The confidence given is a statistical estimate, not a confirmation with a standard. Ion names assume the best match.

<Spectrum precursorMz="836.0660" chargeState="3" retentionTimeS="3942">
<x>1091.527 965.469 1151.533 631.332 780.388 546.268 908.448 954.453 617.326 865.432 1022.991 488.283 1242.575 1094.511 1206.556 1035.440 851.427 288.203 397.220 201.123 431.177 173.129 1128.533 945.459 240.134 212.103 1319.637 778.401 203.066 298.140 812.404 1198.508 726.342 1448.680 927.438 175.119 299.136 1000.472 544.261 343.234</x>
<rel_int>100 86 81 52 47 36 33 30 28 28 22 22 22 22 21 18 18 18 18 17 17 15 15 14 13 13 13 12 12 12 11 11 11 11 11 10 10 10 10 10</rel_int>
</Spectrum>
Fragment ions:
- 175.12: y1 +R
- 288.20: y2 +L
- 488.28: y4 +AE
- 617.33: y5 +E
- 780.39: y6 +Y
- 851.43: y7 +A
- 908.45: y8 +G
- 965.47: y9 +G
- 1094.51: y10 +E
- 1151.53: y11 +G
- 203.07: b2 +N(deam)S
- 431.18: b4 +LN(deam)
- 544.26: b5 +L
- 1000.47: b9
- 1128.53: b10 +Q
- 1242.58: b11 +N
- 298.14: b3-H2O
- 173.13: internal SL-CO
- 201.12: internal SL
Leading candidate: N(deam)SLN(deam)LTFHAQNLGEGGAYEAELR - confident, 98%
Modified residues: deamidation on N1 and deamidation on N4; Molecular formula: C108H164N30O39; Calculated mass: 2505.1772 Da; Precursor error: -0.4 ppm; Bond coverage: 16 of 22; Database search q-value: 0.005; Precursor neutral mass: 2505.176 Da; Stretches of unproven order: N1-S2, L3-N4, T6-A9, A20-E21

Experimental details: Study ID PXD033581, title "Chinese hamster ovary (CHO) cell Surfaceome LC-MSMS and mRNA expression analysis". Species: Cricetulus griseus. Conditions of this sample: strain: CHO cells; material: cells; extract: cell surface capture N-glycopeptides (biotin hydrazide, streptavidin, PNGaseF release). Proteins were cut into peptides with trypsin. Run on Q Exactive HF-X.